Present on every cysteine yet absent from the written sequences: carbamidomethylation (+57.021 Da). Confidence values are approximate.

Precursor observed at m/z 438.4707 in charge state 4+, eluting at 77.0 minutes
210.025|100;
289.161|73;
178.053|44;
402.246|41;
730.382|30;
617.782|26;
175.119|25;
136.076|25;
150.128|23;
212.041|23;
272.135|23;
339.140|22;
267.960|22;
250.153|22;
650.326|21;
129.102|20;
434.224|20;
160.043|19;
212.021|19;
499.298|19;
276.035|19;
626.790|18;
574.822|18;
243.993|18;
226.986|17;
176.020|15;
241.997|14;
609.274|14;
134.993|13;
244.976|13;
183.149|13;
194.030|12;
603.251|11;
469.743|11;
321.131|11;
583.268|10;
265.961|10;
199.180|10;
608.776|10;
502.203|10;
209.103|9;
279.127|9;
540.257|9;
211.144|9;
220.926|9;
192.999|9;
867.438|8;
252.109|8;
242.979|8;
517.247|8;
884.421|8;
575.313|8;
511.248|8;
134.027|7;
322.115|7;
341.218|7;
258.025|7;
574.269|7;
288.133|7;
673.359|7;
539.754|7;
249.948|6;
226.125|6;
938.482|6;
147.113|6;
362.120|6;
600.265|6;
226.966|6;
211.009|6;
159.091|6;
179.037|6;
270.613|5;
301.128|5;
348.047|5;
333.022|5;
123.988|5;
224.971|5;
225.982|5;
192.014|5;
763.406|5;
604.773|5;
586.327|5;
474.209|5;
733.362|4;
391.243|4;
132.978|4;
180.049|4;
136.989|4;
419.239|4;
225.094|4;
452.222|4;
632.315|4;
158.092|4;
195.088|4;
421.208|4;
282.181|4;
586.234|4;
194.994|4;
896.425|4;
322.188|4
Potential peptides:
1. SNHYTPLAHGSSPLNR | almost certain
Calculated monoisotopic mass: 1749.8547 Da; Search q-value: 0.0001; Measured neutral mass: 1749.854 Da; Residues whose order the peaks leave open: S1-H3, P6-L7
What each peak is: 175.119 y1, 289.161 y2, 402.246 y3, 499.298 y4, 250.153 y4^2+, 586.327 y5, 673.359 y6, 730.382 y7, 867.438 y8, 434.224 y8^2+, 938.482 y9, 469.743 y9^2+, 339.140 b3, 502.203 b4, 603.251 b5, 884.421 b8, 511.248 b9^2+, 539.754 b10^2+, 583.268 b11^2+, 626.790 b12^2+, 158.092 y1-17, 272.135 y2-17, 321.131 b3-18, 322.115 b3-17, 574.269 b11-18^2+, 617.782 b12-18^2+, 474.209 a4, 282.181 int(PLA), 322.188 int(LAH), 419.239 int(PLAH), 136.076 imm. Y

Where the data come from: Organism of origin: Drosophila melanogaster. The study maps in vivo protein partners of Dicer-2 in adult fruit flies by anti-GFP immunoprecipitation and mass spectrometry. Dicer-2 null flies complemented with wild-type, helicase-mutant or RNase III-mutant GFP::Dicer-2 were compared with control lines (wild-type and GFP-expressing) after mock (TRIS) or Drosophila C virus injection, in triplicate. Conditions of this sample: material: whole adult flies; extract: anti-GFP immunoprecipitate. The peptides result from digestion with trypsin. Spectra were acquired on Q Exactive.